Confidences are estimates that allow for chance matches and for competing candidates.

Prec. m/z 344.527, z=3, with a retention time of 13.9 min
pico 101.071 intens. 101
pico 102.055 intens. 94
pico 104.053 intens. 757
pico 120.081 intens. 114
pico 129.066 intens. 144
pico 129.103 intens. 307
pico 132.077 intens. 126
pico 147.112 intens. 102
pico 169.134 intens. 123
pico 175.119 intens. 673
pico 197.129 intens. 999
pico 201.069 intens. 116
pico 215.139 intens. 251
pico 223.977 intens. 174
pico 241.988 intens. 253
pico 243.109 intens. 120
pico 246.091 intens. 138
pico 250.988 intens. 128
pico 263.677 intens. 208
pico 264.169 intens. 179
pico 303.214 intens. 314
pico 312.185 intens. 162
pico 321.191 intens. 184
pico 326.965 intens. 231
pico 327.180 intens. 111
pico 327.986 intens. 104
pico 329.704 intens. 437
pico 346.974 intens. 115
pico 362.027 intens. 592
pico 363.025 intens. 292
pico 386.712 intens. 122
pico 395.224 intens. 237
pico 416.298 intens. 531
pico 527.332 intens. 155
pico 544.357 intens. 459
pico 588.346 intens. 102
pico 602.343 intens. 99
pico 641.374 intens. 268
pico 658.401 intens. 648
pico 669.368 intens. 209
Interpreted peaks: 175.12 [y1 +R] | 303.21 [y2 +K] | 416.30 [y3 +I] | 544.36 [y4 +Q] | 658.40 [y5 +N] | 329.70 [y5^2] | 395.22 [y6^2 +M] | 527.33 [y4-NH3] | 264.17 [y4-NH3^2] | 641.37 [y5-NH3] | 321.19 [y5-NH3^2] | 386.71 [y6-NH3^2] | 102.06 [a1] | 215.14 [a2] | 243.11 [int. NQ] | 246.09 [int. MN] | 101.07 [imm Q] | 104.05 [imm M]
Best hit: ELMNQIKR, probability 99%
Modified residues: none
Elemental formula: C43H78N14O13S
Calculated monoisotopic mass: 1030.5593 Da
Explained intensity: 54%
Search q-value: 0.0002
Neutral mass: 1030.559 Da

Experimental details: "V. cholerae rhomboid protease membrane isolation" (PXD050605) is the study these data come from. Taxon: Vibrio cholerae O1 biovar El Tor str. N16961. Cells lysed by French Press, membranes pelleted by ultracentrifugation, SDS-PAGE gel cut into 10 bands, in-gel trypsin digestion, nanoLC-MS/MS on Orbitrap Fusion Lumos, data-dependent acquisition. The digesting enzyme was trypsin. Run on Orbitrap Fusion Lumos.